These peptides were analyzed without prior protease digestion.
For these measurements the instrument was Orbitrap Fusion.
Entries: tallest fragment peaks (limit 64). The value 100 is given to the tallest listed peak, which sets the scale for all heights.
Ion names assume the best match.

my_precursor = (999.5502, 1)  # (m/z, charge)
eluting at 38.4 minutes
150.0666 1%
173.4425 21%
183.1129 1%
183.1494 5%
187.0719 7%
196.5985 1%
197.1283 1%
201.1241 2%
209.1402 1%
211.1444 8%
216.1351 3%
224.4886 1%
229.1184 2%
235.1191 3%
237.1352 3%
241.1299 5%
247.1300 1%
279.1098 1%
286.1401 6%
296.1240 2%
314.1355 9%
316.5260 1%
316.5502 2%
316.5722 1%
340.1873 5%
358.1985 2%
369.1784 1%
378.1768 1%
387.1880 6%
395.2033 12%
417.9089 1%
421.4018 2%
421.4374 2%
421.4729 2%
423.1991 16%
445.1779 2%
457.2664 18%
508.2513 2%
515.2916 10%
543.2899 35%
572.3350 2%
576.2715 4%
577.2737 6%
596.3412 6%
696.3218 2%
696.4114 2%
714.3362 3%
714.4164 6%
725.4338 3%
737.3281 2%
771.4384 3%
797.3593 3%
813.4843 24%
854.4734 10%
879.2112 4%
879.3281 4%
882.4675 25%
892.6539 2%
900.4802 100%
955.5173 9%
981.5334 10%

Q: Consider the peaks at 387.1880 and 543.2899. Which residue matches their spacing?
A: For a gap of 156.1019, the match is arginine (R), with residue mass 156.1011.

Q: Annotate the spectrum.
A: 247.1300 [y2 +EV] | 457.2664 [y4 +PL] | 714.4164 [y6 +TR] | 813.4843 [y7 +V] | 187.0719 [b2 +GE] | 286.1401 [b3 +V] | 387.1880 [b4 +T] | 543.2899 [b5 +R] | 882.4675 [b8 +PLE] | 229.1184 [y2-H2O] | 596.3412 [y5-NH3] | 696.4114 [y6-H2O] | 369.1784 [b4-H2O] | 515.2916 [a5] | 854.4734 [a8] | 981.5334 [p-H2O] | 340.1873 [int(PLE)]

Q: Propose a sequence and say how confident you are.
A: GEVTRPLEV (very strong)

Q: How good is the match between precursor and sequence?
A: Compared with the calculated m/z (999.5469), the error amounts to +3.3 ppm.

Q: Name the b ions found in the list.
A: b2, b3, b4, b5 and b8.